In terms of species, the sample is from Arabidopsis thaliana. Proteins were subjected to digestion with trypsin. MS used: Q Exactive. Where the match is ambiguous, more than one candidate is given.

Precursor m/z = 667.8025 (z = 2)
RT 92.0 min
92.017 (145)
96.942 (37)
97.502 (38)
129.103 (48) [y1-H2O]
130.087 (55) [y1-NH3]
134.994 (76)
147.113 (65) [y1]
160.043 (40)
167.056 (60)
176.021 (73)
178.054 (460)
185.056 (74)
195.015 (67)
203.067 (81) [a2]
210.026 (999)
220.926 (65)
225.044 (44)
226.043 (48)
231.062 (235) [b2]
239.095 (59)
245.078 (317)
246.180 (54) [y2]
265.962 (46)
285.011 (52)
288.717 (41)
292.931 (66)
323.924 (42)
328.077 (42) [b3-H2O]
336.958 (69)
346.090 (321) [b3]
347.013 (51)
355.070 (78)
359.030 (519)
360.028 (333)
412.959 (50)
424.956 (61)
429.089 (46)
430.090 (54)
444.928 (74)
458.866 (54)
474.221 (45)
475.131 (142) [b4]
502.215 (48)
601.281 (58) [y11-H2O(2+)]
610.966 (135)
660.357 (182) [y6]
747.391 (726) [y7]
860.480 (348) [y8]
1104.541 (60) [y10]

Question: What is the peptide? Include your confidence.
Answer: DDDELSADDLVK
Posterior probability: 0.99

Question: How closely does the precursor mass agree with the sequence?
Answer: Taking 667.8015 as the calculated m/z, the error equals +1.4 ppm.